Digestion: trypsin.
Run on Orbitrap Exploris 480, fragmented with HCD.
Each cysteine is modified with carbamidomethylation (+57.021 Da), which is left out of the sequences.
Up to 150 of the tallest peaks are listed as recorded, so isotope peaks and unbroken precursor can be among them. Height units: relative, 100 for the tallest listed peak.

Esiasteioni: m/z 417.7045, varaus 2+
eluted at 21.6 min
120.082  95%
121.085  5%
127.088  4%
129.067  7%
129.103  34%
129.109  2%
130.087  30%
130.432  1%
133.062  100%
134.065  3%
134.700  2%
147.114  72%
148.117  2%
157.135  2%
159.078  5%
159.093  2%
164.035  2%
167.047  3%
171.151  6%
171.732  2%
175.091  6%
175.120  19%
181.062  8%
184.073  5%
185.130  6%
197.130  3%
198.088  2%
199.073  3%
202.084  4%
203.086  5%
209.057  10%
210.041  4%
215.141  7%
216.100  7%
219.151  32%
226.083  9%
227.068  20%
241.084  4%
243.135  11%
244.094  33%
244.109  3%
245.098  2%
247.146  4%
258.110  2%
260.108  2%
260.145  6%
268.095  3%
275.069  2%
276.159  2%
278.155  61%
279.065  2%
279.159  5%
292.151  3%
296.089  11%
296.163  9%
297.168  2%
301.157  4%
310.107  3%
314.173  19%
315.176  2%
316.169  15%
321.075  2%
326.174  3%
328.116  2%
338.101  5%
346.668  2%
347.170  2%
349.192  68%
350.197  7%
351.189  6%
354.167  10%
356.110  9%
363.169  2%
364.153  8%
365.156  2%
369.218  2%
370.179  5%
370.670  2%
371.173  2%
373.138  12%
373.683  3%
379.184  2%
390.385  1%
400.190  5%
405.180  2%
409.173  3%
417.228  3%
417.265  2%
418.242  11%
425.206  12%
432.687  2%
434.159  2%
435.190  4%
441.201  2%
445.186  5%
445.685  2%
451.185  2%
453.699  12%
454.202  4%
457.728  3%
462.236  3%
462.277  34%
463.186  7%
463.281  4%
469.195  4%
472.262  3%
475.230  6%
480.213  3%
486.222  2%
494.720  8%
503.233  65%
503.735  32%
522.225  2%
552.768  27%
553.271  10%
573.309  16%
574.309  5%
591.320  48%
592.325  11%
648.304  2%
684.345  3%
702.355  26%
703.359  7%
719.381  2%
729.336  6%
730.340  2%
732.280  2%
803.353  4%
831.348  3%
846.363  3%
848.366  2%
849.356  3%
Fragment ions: 147.114 = y1 +K, 278.155 = y2 +M, 349.192 = y3 +A, 462.277 = y4 +I, 591.320 = y5 +E, 296.163 = y5++, 719.381 = y6 +Q, 244.094 = b2 +DQ, 373.138 = b3 +E, 486.222 = b4 +I, 129.103 = y1-H2O, 130.087 = y1-NH3, 260.145 = y2-H2O, 573.309 = y5-H2O, 702.355 = y6-NH3, 351.189 = y6-H2O++, 226.083 = b2-H2O, 227.068 = b2-NH3, 356.110 = b3-NH3, 469.195 = b4-NH3, 216.100 = a2, 314.173 = internal EIA, 316.169 = internal IAM, 148.117 = y1 iso1, 245.098 = b2 iso1, 279.159 = y2 iso1, 315.176 = internal EIA iso1, 350.197 = y3 iso1, 463.281 = y4 iso1, 574.309 = y5-H2O iso1, 592.325 = y5 iso1, 703.359 = y6-NH3 iso1
Best match: DQEIAMK
Certainty: firm
Also possible: none
Modifications: none
Chemical formula: C34H59N9O13S
Precursor error: -1.0 ppm
Intensity explained: 44%
Bonds covered: 6 of 6
Measured neutral mass: 833.394 Da
Residues the ladder does not order: none